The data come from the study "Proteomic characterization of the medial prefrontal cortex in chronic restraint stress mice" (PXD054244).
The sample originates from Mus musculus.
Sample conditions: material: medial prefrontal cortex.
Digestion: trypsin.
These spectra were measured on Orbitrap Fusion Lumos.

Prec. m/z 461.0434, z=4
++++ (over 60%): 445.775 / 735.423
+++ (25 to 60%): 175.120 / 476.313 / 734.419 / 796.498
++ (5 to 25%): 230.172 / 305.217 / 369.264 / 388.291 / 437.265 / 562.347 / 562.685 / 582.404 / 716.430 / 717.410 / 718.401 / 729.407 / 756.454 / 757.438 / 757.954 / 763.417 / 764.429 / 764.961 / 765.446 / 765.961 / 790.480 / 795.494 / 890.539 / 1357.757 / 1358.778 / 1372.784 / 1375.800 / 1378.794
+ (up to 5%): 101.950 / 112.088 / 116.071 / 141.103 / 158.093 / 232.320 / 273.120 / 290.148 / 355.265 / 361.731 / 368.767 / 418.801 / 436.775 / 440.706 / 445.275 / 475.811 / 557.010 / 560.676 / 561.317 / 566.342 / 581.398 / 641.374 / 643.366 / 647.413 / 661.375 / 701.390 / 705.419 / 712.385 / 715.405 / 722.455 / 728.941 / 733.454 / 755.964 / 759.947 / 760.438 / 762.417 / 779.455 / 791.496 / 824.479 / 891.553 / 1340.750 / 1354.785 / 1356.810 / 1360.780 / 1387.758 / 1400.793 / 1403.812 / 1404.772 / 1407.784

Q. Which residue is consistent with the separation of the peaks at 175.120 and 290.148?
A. The gap amounts to 115.028; the matching residue is aspartate (D) at residue mass 115.027.

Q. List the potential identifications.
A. (tmtpro)-K(tmtpro)VDPAK(tmtpro)DR
Probability correct: 99%

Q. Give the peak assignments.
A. 112.088 is immonium R-17 | 158.093 is y1-17 | 175.120 is y1 | 273.120 is y2-17 | 290.148 is y2 | 305.217 is tag ion | 361.731 is y3(2+) | 369.264 is b1(2+) | 418.801 is b2(2+) | 436.775 is y5-18(2+) | 437.265 is y5-17(2+) | 445.775 is y5(2+) | 476.313 is b3(2+) | 705.419 is y3-17 | 716.430 is internal DPAK(tmtpro) | 722.455 is y3 | 890.539 is y5

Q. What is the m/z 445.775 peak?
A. At m/z 445.775: y5(2+), corresponding to the last 5 residues (PAKDR), charge 2+.

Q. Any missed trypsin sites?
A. Cleavage did not occur after K1 and K6; the total is 2.

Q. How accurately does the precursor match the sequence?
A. A theoretical m/z of 461.0411 puts the error at +5.0 ppm.

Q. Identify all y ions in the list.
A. y1, y2, y3 and y5.